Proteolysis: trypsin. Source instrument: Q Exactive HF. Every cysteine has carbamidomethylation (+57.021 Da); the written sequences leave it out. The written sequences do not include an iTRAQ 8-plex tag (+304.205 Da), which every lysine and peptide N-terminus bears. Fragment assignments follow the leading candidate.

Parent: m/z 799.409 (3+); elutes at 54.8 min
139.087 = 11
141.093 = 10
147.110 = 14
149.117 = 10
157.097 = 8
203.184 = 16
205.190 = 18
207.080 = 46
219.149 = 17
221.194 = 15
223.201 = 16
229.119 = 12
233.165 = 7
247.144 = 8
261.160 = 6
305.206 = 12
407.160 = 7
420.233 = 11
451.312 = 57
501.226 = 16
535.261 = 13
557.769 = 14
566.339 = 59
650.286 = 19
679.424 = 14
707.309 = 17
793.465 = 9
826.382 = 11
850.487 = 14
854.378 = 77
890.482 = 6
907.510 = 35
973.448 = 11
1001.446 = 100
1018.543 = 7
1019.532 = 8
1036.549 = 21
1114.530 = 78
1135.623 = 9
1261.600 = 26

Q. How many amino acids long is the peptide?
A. 16 residues.

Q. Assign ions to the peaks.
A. 451.31 [y_1], 566.34 [y_2], 679.42 [y_3], 793.47 [y_4], 850.49 [y_5], 907.51 [y_6], 1036.55 [y_7], 1135.62 [y_8], 420.23 [b_1], 535.26 [b_2], 650.29 [b_3], 707.31 [b_4], 854.38 [b_5], 1001.45 [b_6], 1114.53 [b_7], 1261.60 [b_8], 890.48 [y_6-NH3], 1018.54 [y_7-H2O], 1019.53 [y_7-NH3], 826.38 [a_5], 973.45 [a_6], 219.15 [int FV-CO], 229.12 [int VE], 247.14 [int FV], 261.16 [int FL]

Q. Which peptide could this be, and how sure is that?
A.
  DDN(deam)GFFLFVEGGNIDK (0.99)

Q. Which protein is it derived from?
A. Alkaline phosphatase (A0A0M4FBH5), residues 358 to 373 (not unique: other genes encoding it, 1).

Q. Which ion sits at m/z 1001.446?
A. m/z 1001.446 is identified as b_6, representing the first 6 residues (DDNGFF), charge 1+.

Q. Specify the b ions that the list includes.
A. b1, b2, b3, b4, b5, b6, b7 and b8.

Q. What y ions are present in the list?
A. y1, y2, y3, y4, y5, y6, y7 and y8.